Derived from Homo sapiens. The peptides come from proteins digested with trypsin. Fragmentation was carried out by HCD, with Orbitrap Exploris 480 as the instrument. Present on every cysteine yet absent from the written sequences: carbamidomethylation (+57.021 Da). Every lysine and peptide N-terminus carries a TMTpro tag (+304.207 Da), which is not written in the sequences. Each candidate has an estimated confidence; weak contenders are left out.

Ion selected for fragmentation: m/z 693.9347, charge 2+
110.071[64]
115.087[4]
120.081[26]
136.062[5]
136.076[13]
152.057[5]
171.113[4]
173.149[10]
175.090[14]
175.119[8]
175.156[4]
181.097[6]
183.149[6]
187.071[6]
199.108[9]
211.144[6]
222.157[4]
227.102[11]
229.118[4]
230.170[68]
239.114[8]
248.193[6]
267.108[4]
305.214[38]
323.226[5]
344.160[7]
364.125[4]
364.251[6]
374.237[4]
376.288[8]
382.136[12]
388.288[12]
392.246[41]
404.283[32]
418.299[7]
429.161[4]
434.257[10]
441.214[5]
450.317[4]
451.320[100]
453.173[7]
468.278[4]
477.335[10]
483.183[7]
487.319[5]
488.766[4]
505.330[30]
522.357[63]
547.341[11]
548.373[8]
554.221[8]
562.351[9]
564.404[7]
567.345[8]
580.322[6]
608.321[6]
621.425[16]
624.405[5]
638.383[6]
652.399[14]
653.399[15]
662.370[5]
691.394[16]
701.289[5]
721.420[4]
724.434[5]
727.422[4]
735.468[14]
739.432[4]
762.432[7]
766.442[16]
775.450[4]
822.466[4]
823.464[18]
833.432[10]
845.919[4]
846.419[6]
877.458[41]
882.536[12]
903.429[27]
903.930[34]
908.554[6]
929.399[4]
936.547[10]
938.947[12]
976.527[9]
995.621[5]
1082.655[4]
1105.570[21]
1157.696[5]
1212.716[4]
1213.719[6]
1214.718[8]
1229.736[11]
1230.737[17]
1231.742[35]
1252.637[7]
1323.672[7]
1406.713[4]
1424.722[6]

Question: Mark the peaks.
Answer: 451.320 y1, 564.404 y2, 621.425 y3, 735.468 y4, 882.536 y5, 995.621 y6, 392.246 b1, 505.330 b2, 652.399 b3, 766.442 b4, 823.464 b5, 936.547 b6, 487.319 b2-H2O, 364.251 a1, 477.335 a2, 624.405 a3, 908.554 a6, 120.081 imm F, 305.214 whole tag

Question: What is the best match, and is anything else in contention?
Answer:
#1 SIFNGLK (99%)
Likely also present: VTGEADVEFATHEDAVAAMAK (4+), giving 522.357 y2, 562.351 b3, 653.399 y3, 691.394 b4, 724.434 y4, 762.432 b5, 877.458 b6, 976.527 b7, 1105.570 b8, 1252.637 b9, 1323.672 b10, 1424.722 b11